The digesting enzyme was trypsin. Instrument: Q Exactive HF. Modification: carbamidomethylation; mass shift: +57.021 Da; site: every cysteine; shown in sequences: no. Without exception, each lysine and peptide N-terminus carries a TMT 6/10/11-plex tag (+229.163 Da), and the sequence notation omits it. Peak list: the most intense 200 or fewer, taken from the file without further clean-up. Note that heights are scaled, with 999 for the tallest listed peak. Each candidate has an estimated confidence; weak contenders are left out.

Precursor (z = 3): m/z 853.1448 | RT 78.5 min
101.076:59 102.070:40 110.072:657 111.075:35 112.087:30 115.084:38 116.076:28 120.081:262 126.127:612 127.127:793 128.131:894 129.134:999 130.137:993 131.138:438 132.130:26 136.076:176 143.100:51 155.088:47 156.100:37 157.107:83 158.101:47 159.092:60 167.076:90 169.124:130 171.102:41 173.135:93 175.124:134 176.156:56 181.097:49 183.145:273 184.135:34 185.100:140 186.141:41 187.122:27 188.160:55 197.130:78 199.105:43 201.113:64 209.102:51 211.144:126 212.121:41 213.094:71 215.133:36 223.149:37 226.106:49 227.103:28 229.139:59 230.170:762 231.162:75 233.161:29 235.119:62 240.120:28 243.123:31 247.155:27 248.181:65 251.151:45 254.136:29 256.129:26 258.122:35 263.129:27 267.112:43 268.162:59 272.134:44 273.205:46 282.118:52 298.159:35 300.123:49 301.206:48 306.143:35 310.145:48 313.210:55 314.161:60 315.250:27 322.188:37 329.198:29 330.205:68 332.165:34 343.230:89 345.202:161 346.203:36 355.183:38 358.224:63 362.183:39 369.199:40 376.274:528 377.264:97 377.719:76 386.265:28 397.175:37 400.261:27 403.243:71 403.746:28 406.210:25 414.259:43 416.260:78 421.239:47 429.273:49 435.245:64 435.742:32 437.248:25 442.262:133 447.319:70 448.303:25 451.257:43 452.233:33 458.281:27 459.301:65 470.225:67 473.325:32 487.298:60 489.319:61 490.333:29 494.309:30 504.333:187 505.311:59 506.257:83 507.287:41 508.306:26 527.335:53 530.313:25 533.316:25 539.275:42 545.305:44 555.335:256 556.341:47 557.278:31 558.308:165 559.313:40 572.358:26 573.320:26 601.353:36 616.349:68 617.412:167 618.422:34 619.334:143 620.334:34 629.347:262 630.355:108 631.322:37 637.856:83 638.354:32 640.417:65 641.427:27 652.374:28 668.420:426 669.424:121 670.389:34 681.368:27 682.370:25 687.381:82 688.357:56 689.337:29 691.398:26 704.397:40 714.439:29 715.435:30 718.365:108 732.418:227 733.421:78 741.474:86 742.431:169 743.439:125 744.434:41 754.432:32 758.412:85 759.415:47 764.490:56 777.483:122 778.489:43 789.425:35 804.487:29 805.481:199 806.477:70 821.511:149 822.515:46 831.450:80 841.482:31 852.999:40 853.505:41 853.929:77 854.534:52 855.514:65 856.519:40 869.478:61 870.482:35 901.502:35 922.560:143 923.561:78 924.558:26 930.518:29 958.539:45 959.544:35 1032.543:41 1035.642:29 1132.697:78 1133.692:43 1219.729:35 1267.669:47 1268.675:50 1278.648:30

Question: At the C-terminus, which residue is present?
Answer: Lysine, written K.

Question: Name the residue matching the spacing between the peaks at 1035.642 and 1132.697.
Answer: The distance between the peaks is 97.055, which fits the residue mass of proline (P), 97.053.

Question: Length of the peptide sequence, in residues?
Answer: 19 amino acid residues.

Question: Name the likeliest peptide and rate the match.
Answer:
1. M(ox)ELLHPLGSDSPITGFLQK - very strong

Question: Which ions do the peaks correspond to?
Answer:
* 110.072 = imm H
* 111.075 = imm H isotope
* 120.081 = imm F
* 126.127 = reporter
* 127.127 = reporter
* 128.131 = reporter
* 129.134 = reporter
* 130.137 = reporter
* 131.138 = reporter
* 230.170 = intact tag
* 300.123 = int(DSP)
* 306.143 = int(TGF)
* 376.274 = y1
* 435.245 = b5²⁺
* 435.742 = b5²⁺ isotope
* 470.225 = int(PLGSD)
* 504.333 = y2
* 555.335 = b3-CH4SO
* 556.341 = b3-CH4SO isotope
* 619.334 = b3
* 620.334 = b3 isotope
* 668.420 = b4-CH4SO
* 669.424 = b4-CH4SO isotope
* 732.418 = b4
* 733.421 = b4 isotope
* 764.490 = y4
* 804.487 = y5-NH3
* 805.481 = b5-CH4SO
* 806.477 = b5-CH4SO isotope
* 821.511 = y5
* 822.515 = y5 isotope
* 841.482 = a5
* 869.478 = b5
* 870.482 = b5 isotope
* 922.560 = y6
* 923.561 = y6 isotope
* 924.558 = y6 2nd isotope
* 1035.642 = y7
* 1132.697 = y8
* 1133.692 = y8 isotope
* 1219.729 = y9

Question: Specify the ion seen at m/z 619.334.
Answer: That peak, m/z 619.334, is b3: the first 3 residues (MEL), charge 1+.

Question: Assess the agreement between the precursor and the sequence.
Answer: The calculated m/z comes out at 853.1415, for an error of +3.8 ppm.

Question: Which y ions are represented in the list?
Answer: y1, y2, y4, y5, y6, y7, y8 and y9.

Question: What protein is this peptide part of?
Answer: Methylmalonyl-CoA epimerase, mitochondrial (Mcee, Q9D1I5), residues 98 to 116.